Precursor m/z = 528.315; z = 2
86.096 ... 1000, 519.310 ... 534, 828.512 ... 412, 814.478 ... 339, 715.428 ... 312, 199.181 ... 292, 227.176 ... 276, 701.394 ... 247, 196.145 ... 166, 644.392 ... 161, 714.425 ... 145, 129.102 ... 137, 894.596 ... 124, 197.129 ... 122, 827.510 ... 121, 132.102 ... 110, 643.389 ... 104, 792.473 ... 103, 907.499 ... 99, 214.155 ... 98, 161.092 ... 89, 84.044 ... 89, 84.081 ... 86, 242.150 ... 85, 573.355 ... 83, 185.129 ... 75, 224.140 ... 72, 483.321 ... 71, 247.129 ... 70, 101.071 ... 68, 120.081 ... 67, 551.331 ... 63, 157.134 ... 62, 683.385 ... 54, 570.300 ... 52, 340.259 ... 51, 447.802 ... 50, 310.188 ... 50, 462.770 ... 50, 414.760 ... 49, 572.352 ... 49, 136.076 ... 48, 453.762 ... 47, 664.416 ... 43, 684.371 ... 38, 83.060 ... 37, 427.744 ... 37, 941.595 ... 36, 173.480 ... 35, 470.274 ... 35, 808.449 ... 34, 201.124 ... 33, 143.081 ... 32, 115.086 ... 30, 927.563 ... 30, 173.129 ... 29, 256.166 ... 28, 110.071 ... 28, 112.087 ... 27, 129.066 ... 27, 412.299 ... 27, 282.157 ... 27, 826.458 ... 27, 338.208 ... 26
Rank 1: QLLGRLQDL [99%]
Chemical formula: C46H82N14O14
Calculated mass: 1054.6135 Da
Matched intensity: 47%
Bonds covered: 5 of 8
From protein: Integrator complex subunit 1 (INTS1, Q8N201)
Location: 949-957
Organism: Homo sapiens
Neutral mass: 1054.615 Da
Order taken from the database: G4-Q7
Assignments: 86.096 (L/I immonium), 519.310 (precursor-H2O++), 814.478 (y7), 701.394 (y6), 132.102 (y1), 792.473 (b7-NH3), 907.499 (b8-NH3), 214.155 (a2), 84.044 (Q-NH3 immonium), 242.150 (b2), 224.140 (b2-H2O), 247.129 (y2), 101.071 (a1), 551.331 (b5-NH3), 683.385 (y6-H2O), 462.770 (b8++), 453.762 (b8-H2O++), 664.416 (b6-NH3), 684.371 (y6-NH3), 927.563 (y8), 112.087 (R-NH3 immonium), 338.208 (b3-NH3)
Probably mixed in: LLLAAARLAAA (2+), giving 161.092 (y2), 227.176 (b2), 340.259 (b3), 572.352 (y6), 643.389 (y7), 714.425 (y8), 827.510 (y9)

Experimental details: The origin of the sample is Homo sapiens. Conditions of this sample: run type: fraction series; strain: SK-N-MC expressing HLA-A*02:01; material: cells; health: Ewing sarcoma; treatment: interferon gamma; dose: 100 IU/mL; time: 24 h; extract: HLA class I peptides (bb7.2 immunoprecipitation); fraction: 5. Keep in mind that nobody digested this sample with a protease before measuring it. Fragment spectra were generated by HCD and measured on Orbitrap Fusion.